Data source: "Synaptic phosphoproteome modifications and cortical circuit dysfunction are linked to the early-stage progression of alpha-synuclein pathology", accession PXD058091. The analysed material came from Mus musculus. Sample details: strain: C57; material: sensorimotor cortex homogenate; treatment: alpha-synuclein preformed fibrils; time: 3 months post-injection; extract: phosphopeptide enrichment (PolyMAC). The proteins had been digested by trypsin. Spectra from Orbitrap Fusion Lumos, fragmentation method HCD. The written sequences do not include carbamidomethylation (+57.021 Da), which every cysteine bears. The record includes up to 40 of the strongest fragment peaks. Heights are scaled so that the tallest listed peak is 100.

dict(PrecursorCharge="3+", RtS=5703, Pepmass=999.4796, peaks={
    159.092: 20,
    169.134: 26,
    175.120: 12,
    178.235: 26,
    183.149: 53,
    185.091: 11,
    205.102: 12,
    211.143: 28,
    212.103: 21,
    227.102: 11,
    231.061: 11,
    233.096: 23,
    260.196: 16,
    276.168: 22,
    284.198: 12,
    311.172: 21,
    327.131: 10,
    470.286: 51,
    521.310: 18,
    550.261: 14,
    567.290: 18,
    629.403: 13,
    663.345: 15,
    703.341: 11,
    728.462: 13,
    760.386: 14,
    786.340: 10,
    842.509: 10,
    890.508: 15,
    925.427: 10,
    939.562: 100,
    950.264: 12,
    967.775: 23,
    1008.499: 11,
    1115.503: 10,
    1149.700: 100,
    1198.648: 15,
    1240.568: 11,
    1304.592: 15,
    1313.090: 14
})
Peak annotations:
260.196 y2+ +LK
629.403 y6+
728.462 y7+ +V
842.509 y8+ +N
939.562 y9+ +P
470.286 y9++
1149.700 y11+ +PL
233.096 b2+ +TM
703.341 b6+
205.102 a2+
183.149 int. PL-CO
211.143 int. PL
212.103 int. PN
231.061 int. DD
311.172 int. PNV
521.310 int. PLPNV
567.290 int. PNVNAA
Candidates, best first:
1. TMLEDLGMDNEGDDDPVPLPNVNAAILK (0.90)
Precursor mass error: +0.5 ppm | Protein: S-phase kinase-associated protein 1 (Skp1, Q3TL58) | Position in protein: 29-56 | Taxon: Mus musculus | Stretches of unproven order: T1-M2, L3-L6, G7-V17, P18-L19, N23-I26, L27-K28